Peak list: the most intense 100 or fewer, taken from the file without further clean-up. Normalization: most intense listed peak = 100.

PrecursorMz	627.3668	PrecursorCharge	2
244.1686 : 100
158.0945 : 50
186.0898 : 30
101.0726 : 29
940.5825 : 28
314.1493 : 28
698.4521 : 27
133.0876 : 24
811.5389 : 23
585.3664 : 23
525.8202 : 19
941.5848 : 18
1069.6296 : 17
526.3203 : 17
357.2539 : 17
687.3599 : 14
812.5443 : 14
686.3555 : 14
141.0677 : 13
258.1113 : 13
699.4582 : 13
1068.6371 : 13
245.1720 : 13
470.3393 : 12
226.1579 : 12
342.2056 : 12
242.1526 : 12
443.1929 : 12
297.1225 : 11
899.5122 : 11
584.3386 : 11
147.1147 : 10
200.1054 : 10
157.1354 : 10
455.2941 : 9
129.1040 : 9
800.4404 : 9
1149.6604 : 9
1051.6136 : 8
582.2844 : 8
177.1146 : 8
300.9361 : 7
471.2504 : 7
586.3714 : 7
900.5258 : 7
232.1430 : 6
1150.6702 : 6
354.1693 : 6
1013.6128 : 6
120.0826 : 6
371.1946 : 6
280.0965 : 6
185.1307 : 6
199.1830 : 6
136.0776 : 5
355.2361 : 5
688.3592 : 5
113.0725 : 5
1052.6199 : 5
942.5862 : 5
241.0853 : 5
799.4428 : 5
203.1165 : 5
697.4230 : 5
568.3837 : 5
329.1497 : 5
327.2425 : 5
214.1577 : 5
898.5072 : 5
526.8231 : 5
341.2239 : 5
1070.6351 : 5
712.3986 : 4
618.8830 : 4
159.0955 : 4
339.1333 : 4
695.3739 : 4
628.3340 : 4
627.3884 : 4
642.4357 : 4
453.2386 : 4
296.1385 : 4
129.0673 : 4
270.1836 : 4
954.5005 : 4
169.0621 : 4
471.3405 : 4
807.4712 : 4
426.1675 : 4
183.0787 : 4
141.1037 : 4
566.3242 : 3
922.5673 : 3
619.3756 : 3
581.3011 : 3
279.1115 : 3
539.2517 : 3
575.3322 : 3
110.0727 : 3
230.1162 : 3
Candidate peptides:
1. NAQELLDLLPK, confident
Formula: C56H96N14O18 | Calculated mass: 1252.7027 Da | Precursor mass error: +13.0 ppm | Matched intensity: 63% | Bonds covered: 9 of 10 | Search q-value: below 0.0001 | Measured neutral mass: 1252.719 Da
Marked peaks: 147.1147 [y1] | 244.1686 [y2] | 357.2539 [y3] | 470.3393 [y4] | 585.3664 [y5] | 698.4521 [y6] | 811.5389 [y7] | 940.5825 [y8] | 1068.6371 [y9] | 186.0898 [b2] | 314.1493 [b3] | 443.1929 [b4] | 129.1040 [y1-H2O] | 226.1579 [y2-H2O] | 922.5673 [y8-H2O] | 1051.6136 [y9-NH3] | 525.8202 [y9-H2O++] | 169.0621 [b2-NH3] | 296.1385 [b3-H2O] | 297.1225 [b3-NH3] | 426.1675 [b4-NH3] | 539.2517 [b5-NH3] | 158.0945 [a2] | 200.1054 [AQ internal] | 230.1162 [QE-CO internal] | 258.1113 [QE internal] | 329.1497 [AQE internal] | 342.2056 [LLD internal] | 371.1946 [QEL internal] | 455.2941 [LLDL internal] | 471.2504 [ELLD internal] | 101.0726 [imm Q] | 245.1720 [y2 13C] | 471.3405 [y4 13C] | 526.3203 [y9-H2O++ 13C] | 526.8231 [y9-H2O++ 13C2] | 586.3714 [y5 13C] | 699.4582 [y6 13C] | 812.5443 [y7 13C] | 941.5848 [y8 13C] | 942.5862 [y8 13C2] | 1052.6199 [y9-NH3 13C]
Probable second peptide in the scan: AIGLVIPELDGR [z=2] - 185.1307 [b2] | 232.1430 [y2] | 242.1526 [b3] | 355.2361 [b4] | 686.3555 [y6] | 799.4428 [y7] | 898.5072 [y8]

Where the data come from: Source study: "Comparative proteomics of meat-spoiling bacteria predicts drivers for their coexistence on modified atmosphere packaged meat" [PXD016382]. The protease here was trypsin. Data were collected with HCD fragmentation on Q Exactive HF-X.